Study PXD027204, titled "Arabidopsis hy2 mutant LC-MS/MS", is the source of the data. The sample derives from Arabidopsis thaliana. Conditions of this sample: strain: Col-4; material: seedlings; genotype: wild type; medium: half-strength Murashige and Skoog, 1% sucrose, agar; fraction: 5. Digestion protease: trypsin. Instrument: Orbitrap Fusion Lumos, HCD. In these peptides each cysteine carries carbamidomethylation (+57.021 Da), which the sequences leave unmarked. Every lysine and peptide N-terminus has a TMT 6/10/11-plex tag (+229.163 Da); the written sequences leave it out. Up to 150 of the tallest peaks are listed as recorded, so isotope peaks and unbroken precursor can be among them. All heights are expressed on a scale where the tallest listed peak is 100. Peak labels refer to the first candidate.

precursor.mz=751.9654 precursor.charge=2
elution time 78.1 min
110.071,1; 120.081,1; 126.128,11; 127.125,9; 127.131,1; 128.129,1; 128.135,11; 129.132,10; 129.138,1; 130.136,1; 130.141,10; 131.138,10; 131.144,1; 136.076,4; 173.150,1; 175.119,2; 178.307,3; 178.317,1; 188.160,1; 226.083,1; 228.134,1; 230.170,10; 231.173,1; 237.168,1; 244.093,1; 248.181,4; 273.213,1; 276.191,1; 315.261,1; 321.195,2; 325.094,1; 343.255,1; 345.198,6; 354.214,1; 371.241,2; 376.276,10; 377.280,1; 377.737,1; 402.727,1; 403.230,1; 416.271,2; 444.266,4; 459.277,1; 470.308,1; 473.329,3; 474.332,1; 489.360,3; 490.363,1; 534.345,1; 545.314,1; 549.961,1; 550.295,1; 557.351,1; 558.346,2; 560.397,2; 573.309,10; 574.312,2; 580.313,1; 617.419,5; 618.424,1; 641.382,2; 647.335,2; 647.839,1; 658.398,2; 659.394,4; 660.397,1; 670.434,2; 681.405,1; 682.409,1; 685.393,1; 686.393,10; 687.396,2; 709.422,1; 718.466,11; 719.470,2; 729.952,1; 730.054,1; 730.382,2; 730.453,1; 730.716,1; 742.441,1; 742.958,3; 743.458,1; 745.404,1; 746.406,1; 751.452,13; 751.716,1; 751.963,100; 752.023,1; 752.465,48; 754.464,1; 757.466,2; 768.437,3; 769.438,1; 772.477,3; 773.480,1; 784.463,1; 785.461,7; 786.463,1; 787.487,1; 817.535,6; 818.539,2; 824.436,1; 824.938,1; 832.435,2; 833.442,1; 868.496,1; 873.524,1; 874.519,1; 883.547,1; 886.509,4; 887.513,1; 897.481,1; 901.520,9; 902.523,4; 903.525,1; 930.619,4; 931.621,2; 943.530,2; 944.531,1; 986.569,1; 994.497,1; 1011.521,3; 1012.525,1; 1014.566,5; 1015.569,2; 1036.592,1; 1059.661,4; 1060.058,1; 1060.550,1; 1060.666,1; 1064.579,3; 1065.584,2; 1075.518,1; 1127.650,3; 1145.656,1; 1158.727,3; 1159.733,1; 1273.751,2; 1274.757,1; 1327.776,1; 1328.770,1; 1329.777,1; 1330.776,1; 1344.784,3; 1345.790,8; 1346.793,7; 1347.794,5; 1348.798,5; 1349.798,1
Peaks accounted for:
126.128 → tag reporter
127.125 → tag reporter
127.131 → tag reporter
128.129 → tag reporter
128.135 → tag reporter
129.132 → tag reporter
129.138 → tag reporter
130.136 → tag reporter
130.141 → tag reporter
131.138 → tag reporter
131.144 → tag reporter
230.170 → tag ion
231.173 → tag ion iso1
345.198 → b1
376.276 → y1
377.280 → y1 iso1
416.271 → a2
444.266 → b2
489.360 → y2
490.363 → y2 iso1
545.314 → a3
560.397 → y3
573.309 → b3
574.312 → b3 iso1
617.419 → y4
618.424 → y4 iso1
658.398 → a4
686.393 → b4
687.396 → b4 iso1
718.466 → y5
719.470 → y5 iso1
742.958 → prec-H2O^2
743.458 → prec-H2O^2 iso1
751.963 → prec^2
752.465 → prec^2 iso1
757.466 → a5
785.461 → b5
786.463 → b5 iso1
817.535 → y6
818.539 → y6 iso1
868.496 → b6-H2O
886.509 → b6
887.513 → b6 iso1
930.619 → y7
931.621 → y7 iso1
943.530 → b7
944.531 → b7 iso1
986.569 → a8
1014.566 → b8
1015.569 → b8 iso1
1059.661 → y8
1060.666 → y8 iso1
1127.650 → b9
1158.727 → y9
1159.733 → y9 iso1
Assignment: DVELVTGALK (confidence 0.99)
Monoisotopic mass: 1501.9121 Da
Explained intensity: 68%
Backbone bonds with an ion: 9 of 9
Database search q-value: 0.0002
Precursor neutral mass: 1501.916 Da